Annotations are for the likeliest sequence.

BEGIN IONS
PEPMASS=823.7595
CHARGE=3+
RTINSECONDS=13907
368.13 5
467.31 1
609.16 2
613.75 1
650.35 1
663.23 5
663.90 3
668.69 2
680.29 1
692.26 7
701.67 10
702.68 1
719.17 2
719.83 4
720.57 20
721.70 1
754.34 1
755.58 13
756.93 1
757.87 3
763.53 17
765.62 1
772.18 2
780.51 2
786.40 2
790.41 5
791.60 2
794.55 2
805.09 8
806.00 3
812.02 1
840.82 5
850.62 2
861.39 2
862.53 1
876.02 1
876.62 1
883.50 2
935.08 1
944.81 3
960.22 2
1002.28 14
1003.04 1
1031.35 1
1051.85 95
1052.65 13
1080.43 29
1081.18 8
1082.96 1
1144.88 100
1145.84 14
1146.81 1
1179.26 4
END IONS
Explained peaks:
y3 368.13
y7 790.41
y8 861.39
b11 2+ 719.83
b12 2+ 755.58
b13 2+ 805.09
b16 2+ 944.81
b17 2+ 1002.28
b18 2+ 1051.85
b19 2+ 1080.43
b20 2+ 1144.88
y7 13C 791.60
y8 13C 862.53
Best candidate: [+229.1629]-LLEVSDDPQVLAVAAHDVGEY (0.99)
PTMs: a TMT 6/10/11-plex tag on the N-terminus
Formula: C107[13C]4H174N25[15N]O37
Monoisotopic mass: 2468.2638 Da
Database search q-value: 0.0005
Species: Rattus norvegicus
Peptide ends: one end was not made by the enzyme
Order taken from the database: L1-L11, A15-H16

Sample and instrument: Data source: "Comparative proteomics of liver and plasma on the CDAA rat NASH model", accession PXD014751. organism=Rattus norvegicus. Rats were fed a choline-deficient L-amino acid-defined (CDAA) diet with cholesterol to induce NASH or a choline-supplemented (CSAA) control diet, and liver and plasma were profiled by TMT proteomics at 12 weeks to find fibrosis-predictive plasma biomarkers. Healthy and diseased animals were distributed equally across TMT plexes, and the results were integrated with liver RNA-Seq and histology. Conditions of this sample: strain: Han Wistar (RjHan:WI); time: 12 weeks on diet; diet: CDAA and CSAA animals mixed in one TMT plex. Protein cleavage by trypsin. Fragmentation was carried out by CID, with Orbitrap Fusion Lumos as the instrument. Fragment masses are of low resolution, good to about 0.5 m/z.